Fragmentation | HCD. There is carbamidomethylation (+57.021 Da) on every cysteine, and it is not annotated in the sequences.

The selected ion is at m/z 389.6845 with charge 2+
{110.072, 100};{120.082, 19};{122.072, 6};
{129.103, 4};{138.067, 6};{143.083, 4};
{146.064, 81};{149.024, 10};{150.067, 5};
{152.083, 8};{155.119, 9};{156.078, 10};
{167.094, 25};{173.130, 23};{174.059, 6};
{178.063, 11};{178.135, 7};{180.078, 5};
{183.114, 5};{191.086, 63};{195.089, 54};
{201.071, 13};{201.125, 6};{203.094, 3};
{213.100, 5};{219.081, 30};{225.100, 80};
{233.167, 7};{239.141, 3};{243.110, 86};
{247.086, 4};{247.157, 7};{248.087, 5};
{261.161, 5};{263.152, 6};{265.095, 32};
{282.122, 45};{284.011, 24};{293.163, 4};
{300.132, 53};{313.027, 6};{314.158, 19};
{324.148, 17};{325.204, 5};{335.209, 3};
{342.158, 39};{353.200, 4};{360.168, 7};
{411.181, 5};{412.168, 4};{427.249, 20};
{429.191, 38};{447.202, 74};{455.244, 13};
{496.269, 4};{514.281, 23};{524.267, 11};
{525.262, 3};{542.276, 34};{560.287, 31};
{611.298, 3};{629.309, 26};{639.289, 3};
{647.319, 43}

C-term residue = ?
Serine [S].

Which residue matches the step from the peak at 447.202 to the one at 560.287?
The step is 113.085; leucine or isoleucine (L/I) has residue mass 113.084 and matches it.

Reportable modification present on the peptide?
No reportable modification.

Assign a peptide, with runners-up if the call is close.
#1 MSIFGHS - 99%

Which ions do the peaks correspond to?
110.072 = H immonium | 120.082 = F immonium | 167.094 = internal-GH-CO | 173.130 = internal-SI-CO | 183.114 = internal-SI-H2O | 191.086 = a2 | 195.089 = internal-GH | 201.071 = b2-H2O | 201.125 = internal-SI | 219.081 = b2 | 225.100 = y2-H2O | 233.167 = internal-IF-CO | 243.110 = y2 | 261.161 = internal-IF | 282.122 = y3-H2O | 300.132 = y3 | 314.158 = b3-H2O | 342.158 = internal-FGH | 429.191 = y4-H2O | 447.202 = y4 | 455.244 = internal-IFGH | 542.276 = y5-H2O | 560.287 = y5 | 629.309 = y6-H2O | 647.319 = y6